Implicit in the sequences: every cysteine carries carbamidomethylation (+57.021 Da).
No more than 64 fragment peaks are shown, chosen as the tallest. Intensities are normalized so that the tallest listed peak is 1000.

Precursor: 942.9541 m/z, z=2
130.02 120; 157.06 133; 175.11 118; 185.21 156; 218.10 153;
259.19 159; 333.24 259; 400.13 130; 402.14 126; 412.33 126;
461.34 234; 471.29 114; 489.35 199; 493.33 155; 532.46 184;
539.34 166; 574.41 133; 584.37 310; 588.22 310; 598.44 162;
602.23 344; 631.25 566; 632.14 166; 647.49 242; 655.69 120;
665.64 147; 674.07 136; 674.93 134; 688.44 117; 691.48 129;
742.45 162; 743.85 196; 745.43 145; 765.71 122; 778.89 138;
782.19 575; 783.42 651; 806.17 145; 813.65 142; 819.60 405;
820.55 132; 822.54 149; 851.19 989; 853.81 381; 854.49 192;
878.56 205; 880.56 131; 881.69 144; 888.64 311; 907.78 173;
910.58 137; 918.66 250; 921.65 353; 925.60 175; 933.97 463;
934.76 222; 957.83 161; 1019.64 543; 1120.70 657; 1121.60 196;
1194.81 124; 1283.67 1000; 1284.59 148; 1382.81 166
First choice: AIGCTVYTTVGDDAKGEK
Confidence: almost certain, 99%
Modified residues: only the fixed ones; Calculated monoisotopic mass: 1883.8935 Da; Mass error: +0.1 ppm; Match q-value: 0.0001; Residues the ladder does not order: G11-D12, G16-K18
Fragment matches:
185.21,b2
259.19,y2-17
333.24,y3
402.14,b4
461.34,y4
532.46,y5
574.41,a6
584.37,b6-18
602.23,b6
647.49,y6
742.45,y14(2+)
745.43,y7-17
765.71,b7
819.60,y8
820.55,y8 isotope
822.54,y15(2+)
851.19,y16(2+)
907.78,y17(2+)
918.66,y9
933.97,prec-18(2+)
1019.64,y10
1120.70,y11
1121.60,y11 isotope
1283.67,y12
1284.59,y12 isotope
1382.81,y13

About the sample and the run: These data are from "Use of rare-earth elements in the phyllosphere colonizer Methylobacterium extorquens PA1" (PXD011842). The material is from Methylorubrum extorquens PA1. Sample details: strain: PA1; material: bacterial cells. Digestion was done with trypsin. The measurements used Orbitrap Fusion as the mass spectrometer and HCD for fragmentation. The fragment scans are low resolution (about ±0.5 m/z).